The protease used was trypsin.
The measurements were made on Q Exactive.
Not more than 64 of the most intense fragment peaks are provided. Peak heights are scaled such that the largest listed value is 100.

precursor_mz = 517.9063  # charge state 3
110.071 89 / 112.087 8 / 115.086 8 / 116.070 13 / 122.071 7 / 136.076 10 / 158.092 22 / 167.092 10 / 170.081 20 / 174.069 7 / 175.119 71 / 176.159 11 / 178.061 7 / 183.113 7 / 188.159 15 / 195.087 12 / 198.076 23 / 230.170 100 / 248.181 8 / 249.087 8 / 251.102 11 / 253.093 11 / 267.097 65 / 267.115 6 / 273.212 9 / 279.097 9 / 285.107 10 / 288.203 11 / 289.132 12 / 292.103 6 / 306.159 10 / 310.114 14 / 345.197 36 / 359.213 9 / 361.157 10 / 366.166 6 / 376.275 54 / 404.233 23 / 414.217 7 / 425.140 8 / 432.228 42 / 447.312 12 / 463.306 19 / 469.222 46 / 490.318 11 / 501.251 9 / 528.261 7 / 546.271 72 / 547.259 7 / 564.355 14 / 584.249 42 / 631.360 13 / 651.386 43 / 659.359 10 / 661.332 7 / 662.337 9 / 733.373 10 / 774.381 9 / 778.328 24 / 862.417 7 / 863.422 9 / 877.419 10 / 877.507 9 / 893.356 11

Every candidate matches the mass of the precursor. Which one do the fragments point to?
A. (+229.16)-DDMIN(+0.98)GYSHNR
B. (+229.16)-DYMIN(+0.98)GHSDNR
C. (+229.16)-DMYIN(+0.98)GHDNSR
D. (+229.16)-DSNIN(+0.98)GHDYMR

Option D. Ion types: b and y; matched: 2 for A, 2 for B, 2 for C and 12 for D.

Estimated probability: 0.99
Annotation: [(175.119, "y1"), (306.159, "y2"), (469.222, "y3"), (584.249, "y4"), (361.157, "y5++"), (778.328, "y6"), (893.356, "y7"), (345.197, "b1"), (432.228, "b2"), (546.271, "b3"), (659.359, "b4"), (774.381, "b5"), (158.092, "y1-NH3"), (289.132, "y2-NH3"), (414.217, "b2-H2O"), (528.261, "b3-H2O"), (404.233, "a2"), (631.360, "a4"), (167.092, "internal GH-CO"), (195.087, "internal GH"), (251.102, "internal DY-CO"), (253.093, "internal HD"), (279.097, "internal DY"), (310.114, "internal N(+0.98)GH"), (425.140, "internal N(+0.98)GHD"), (110.071, "H immonium"), (112.087, "R-NH3 immonium"), (136.076, "Y immonium"), (230.170, "intact tag")]